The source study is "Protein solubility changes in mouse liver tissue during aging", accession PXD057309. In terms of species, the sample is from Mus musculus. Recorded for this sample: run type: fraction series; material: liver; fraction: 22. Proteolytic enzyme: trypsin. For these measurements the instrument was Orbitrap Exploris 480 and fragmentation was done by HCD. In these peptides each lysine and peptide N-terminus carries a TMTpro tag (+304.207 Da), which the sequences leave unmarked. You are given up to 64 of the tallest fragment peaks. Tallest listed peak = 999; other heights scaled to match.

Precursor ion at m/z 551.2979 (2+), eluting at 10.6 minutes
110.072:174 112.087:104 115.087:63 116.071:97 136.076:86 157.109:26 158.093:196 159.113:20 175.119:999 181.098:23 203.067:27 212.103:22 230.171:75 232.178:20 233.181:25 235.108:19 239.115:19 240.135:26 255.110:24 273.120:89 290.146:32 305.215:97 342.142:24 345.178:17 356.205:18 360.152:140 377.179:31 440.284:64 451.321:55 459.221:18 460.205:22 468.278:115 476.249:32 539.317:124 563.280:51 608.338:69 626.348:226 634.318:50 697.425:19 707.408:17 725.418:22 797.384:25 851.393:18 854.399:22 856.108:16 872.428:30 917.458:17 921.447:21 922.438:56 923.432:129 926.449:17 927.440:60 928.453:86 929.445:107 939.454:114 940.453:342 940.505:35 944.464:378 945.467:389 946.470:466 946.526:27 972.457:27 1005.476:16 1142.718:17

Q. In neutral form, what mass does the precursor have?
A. Evaluating 2 × (m/z − 1.00728) gives 1100.581 Da.

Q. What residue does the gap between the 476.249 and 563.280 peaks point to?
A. They sit 87.031 apart, and that matches serine (S) (residue mass 87.032).

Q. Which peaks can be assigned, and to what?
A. imm. R-NH3 = 112.087, imm. Y = 136.076, y_1-H2O = 157.109, y_1-NH3 = 158.093, y_1 = 175.119, internal SD = 203.067, y_2-NH3 = 273.120, y_2 = 290.146, intact tag = 305.215, internal ASVS = 345.178, y_3-NH3 = 360.152, y_3 = 377.179, a_1 = 440.284, y_4-NH3 = 459.221, b_1 = 468.278, y_4 = 476.249, b_2 = 539.317, y_5 = 563.280, b_3-H2O = 608.338, b_3 = 626.348, y_6 = 634.318, a_4 = 697.425, b_4-H2O = 707.408, b_4 = 725.418

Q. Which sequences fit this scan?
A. {"YASVSDR": "high"}

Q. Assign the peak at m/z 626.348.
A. m/z 626.348 = b_3; the first 3 residues (YAS), charge 1+.